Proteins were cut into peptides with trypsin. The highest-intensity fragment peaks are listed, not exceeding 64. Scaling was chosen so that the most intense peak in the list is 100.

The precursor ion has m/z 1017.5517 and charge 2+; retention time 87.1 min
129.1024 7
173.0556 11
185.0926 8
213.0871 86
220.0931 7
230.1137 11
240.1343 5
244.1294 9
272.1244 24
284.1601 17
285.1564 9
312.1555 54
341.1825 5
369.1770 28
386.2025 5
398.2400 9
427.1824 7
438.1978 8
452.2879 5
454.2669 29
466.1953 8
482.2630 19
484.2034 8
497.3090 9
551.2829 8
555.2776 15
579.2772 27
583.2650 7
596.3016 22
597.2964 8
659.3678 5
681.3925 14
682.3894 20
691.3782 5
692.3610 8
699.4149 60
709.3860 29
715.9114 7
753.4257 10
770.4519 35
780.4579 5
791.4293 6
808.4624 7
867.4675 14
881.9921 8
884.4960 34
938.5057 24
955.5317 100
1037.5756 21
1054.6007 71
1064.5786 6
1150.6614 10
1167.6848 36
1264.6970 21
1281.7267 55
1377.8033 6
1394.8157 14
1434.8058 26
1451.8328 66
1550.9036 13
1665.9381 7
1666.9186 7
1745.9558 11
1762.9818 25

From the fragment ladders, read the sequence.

Precursor neutral mass is 2033.089 Da (m/z 1017.5517, charge state 2+).

y series, reading in from the C-terminus, initial value water plus a proton (19.018):
y2 220.0931: +201.0753 = a gap, perhaps N + S
y ion 699.4149: +479.3218 = a stretch of undetermined residues
y ion 770.4519: +71.0370 = A
y ion 884.4960: +114.0441 = N
y ion 955.5317: +71.0357 = A
y ion 1054.6007: +99.0690 = V
y ion 1167.6848: +113.0841 = L/I
y ion 1281.7267: +114.0419 = N
y ion 1394.8157: +113.0890 = L/I
y ion 1451.8328: +57.0171 = G
y ion 1550.9036: +99.0708 = V
y ion 1665.9381: +115.0345 = D
y ion 1762.9818: +97.0437 = P
Step from the final y ion to the whole peptide (MH+): 271.11 = a gap, perhaps D + R

b-ion ladder, read starting at the N-terminus, from a single proton (1.007):
b2 173.0556: +172.0483 = a gap, perhaps D + G
b3 272.1244: +99.0688 = V
b4 369.1770: +97.0526 = P
b5 484.2034: +115.0264 = D

Combined: {172.0483}VPDVGLNLVANA{479.3218}{201.0753}. These steps give only the mass of each gap. Any L could be I.

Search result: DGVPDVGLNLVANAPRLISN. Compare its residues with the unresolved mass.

- DG: calculated 172.048, observed 172.0483
- PRLI: calculated 479.322, observed 479.3218
- SN: calculated 201.075, observed 201.0753
Its calculated mass is 2033.091 Da, and the precursor gives 2033.089.

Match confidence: very strong, 99%
Matched peaks: 955.5317 [y9], 213.0871 [int(PD)], 1054.6007 [y10], 1451.8328 [y14], 699.4149 [y6], 1281.7267 [y12], 312.1555 [int(VPD)], 1167.6848 [y11], 770.4519 [y7], 884.4960 [y8], 369.1770 [b4], 1434.8058 [y14-NH3], 1762.9818 [y17], 272.1244 [b3], 938.5057 [y9-NH3], 596.3016 [int(PDVGLN)], 1264.6970 [y12-NH3], 1037.5756 [y10-NH3], 682.3894 [y6-NH3], 482.2630 [int(PDVGL)], 1394.8157 [y13], 867.4675 [y8-NH3], 1550.9036 [y15], 1745.9558 [y17-NH3], 173.0556 [b2], 1150.6614 [y11-NH3], 753.4257 [y7-NH3], 244.1294 [a3], 398.2400 [int(GLNL)], 285.1564 [int(GLN)], 484.2034 [b5], 466.1953 [b5-H2O], 185.0926 [int(PD-CO)], 881.9921 [y17++], 1665.9381 [y16], 220.0931 [y2], 341.1825 [a4]